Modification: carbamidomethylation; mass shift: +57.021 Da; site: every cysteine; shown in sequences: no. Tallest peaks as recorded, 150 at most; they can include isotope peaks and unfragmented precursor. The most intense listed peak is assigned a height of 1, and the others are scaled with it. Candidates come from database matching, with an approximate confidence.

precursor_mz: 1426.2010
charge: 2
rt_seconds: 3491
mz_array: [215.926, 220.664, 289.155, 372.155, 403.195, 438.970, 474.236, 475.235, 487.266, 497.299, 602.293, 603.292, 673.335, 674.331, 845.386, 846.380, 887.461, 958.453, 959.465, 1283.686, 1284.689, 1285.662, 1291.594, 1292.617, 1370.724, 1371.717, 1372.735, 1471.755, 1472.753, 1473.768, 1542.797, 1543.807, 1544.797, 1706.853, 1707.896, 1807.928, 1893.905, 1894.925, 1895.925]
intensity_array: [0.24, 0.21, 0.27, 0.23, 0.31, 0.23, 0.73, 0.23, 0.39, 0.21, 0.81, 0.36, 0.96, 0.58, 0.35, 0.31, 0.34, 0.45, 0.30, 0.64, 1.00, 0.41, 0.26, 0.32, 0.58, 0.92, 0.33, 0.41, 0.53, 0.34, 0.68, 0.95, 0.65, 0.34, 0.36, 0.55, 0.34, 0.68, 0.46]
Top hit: [Formyl]-FLNAQAGDLSTYATSPIWSVVDGPWK
Confidence: very likely, 90%
PTMs: formylation on the N-terminus
Theoretical neutral mass: 2850.3865 Da
Precursor mass error: +0.3 ppm
Bond coverage: 13 of 25
From protein: Periplasmic oligopeptide-binding protein (oppA, A0A0D8FXN5)
Residues: 243-268
Taxon: Ferrimicrobium acidiphilum
Residues whose order the peaks leave open: F1-L2, G7-D8, S10-Y12, P16-W18, S19-D22, G23-K26
Matched peaks: b2 = 289.16; b3 = 403.20; b4 = 474.24; b4+i = 475.24; y4 = 487.27; b5 = 602.29; b5+i = 603.29; b6 = 673.34; b8 = 845.39; y8 = 887.46; b9 = 958.45; b9+i = 959.47; y11 = 1283.69; y11+i = 1284.69; b12-18 = 1291.59; y12 = 1370.72; y12+i = 1371.72; y13 = 1471.76; y13+i = 1472.75; y13+2i = 1473.77; y14 = 1542.80; y14+i = 1543.81; y14+2i = 1544.80; y17 = 1893.91

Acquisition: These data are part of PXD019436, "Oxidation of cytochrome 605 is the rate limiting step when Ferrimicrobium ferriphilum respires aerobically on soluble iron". Organism(s): Ferrimicrobium acidiphilum DSM 19497. Experimental condition: strain: DSM 19497; material: cells. The peptides come from proteins digested with trypsin. MS/MS on Orbitrap Fusion, fragmentation by HCD.